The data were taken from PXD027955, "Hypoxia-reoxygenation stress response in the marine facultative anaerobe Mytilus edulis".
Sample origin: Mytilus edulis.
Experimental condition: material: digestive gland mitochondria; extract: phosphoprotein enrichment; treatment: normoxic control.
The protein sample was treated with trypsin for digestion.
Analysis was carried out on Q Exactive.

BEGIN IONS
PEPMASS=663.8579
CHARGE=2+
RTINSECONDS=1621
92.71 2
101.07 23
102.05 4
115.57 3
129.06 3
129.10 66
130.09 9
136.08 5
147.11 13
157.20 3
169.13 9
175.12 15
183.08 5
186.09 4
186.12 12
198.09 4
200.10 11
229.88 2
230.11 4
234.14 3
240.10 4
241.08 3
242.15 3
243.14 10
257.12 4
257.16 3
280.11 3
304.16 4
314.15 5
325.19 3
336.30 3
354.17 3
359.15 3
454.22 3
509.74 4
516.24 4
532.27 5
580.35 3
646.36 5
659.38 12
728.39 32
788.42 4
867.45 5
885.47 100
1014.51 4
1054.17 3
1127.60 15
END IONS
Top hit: AQGGKPEGSLNLR, 99%
Modifications: none; Calculated monoisotopic mass: 1325.7052 Da; Share of listed intensity explained: 51%; Bond coverage: 7 of 12; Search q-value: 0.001; Source protein: Phosphoinositide phospholipase C (MEDL_50967, A0A8S3U4V6); Protein positions: 56-68; Precursor neutral mass: 1325.701 Da; Stretches of unproven order: A1-Q2, G8-L12
Fragment matches:
imm. Q 101.07
imm. E 102.05
y1 175.12
b2-NH3 183.08
int. QG 186.09
int. GK 186.12
b2 200.10
b3-NH3 240.10
int. GGK 243.14
b3 257.12
b4 314.15
b8-H2O++ 354.17
y6 659.38
y7 788.42
y8 885.47
y11 1127.60